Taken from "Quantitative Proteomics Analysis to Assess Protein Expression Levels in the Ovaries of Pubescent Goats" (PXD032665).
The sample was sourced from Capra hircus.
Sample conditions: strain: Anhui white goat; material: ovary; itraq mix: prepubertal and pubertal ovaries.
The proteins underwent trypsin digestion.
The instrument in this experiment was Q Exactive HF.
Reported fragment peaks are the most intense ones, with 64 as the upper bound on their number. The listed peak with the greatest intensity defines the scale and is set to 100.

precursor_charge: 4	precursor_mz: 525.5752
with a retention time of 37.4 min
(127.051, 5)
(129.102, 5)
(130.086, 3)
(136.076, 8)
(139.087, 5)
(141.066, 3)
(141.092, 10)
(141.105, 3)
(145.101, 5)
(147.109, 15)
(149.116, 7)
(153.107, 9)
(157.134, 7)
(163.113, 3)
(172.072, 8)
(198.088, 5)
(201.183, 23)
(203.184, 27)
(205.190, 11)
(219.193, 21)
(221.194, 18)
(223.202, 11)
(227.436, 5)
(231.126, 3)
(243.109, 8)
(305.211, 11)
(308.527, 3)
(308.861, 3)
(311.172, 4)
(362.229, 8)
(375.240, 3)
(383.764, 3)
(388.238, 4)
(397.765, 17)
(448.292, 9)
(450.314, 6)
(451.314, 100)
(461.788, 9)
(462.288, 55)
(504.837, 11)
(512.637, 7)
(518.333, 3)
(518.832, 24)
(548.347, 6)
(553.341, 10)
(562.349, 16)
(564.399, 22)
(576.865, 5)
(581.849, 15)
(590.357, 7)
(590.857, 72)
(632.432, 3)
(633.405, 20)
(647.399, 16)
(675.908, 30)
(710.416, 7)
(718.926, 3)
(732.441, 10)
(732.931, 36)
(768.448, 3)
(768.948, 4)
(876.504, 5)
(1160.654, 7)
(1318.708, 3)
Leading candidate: [+304.2054]-GK[+304.2054]ELSGLGNALK[+304.2054] (99%)
PTMs: an iTRAQ 8-plex tag on the N-terminus, an iTRAQ 8-plex tag on K2 and an iTRAQ 8-plex tag on K12
Monoisotopic mass: 2098.2878 Da
Error: -7.7 ppm
Bond coverage: 11 of 11
From protein: Very long-chain specific acyl-CoA dehydrogenase, mitochondrial (ACADVL, A0A452G2D9)
Protein positions: 481-492
Assignments: {"172.072": "int GN", "243.109": "int GNA", "305.211": "whole tag", "362.229": "b1", "375.240": "y4²⁺", "397.765": "b2²⁺", "451.314": "y1", "462.288": "b3²⁺", "518.832": "b4²⁺", "553.341": "b5-H2O²⁺", "562.349": "b5²⁺", "564.399": "y2", "581.849": "b6-H2O²⁺", "590.857": "b6²⁺", "647.399": "b7²⁺", "675.908": "b8²⁺", "732.931": "b9²⁺", "768.448": "b10²⁺", "768.948": "b10²⁺ isotope"}